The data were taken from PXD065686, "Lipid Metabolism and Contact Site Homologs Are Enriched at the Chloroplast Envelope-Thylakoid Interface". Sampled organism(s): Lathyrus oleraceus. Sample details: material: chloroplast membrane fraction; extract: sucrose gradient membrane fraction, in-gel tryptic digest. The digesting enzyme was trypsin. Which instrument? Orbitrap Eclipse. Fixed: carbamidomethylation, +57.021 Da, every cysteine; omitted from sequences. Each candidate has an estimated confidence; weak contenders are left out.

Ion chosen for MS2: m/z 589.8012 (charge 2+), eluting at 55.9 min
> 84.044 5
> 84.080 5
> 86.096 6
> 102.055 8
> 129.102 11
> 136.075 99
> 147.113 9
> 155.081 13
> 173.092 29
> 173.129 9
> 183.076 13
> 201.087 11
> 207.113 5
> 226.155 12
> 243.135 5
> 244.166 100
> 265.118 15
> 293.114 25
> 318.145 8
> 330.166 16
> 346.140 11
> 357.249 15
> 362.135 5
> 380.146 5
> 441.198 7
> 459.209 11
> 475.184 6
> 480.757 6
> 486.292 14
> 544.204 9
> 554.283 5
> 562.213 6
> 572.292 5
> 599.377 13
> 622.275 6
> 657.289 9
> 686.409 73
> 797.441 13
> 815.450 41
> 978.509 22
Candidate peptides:
1. EAYESIEIPK, 99%
Calculated mass: 1177.5867 Da
Intensity explained: 89%
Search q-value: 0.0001
Protein's organism: Pisum sativum
Neutral mass: 1177.588 Da
Identified fragments:
84.04,imm. E-H2O
84.08,imm. K-NH3
86.10,imm. L/I
102.06,a1
129.10,y1-H2O
136.08,imm. Y
147.11,y1
173.09,a2
183.08,b2-H2O
201.09,b2
226.16,y2-H2O
243.14,int. IE
244.17,y2
265.12,int. YE-CO
293.11,int. YE
330.17,int. ESI
346.14,b3-H2O
357.25,y3
362.14,int. YES-H2O
380.15,int. YES
459.21,int. ESIE
475.18,b4-H2O
480.76,y8-H2O++
486.29,y4
562.21,b5-H2O
599.38,y5
686.41,y6
797.44,y7-H2O
815.45,y7
978.51,y8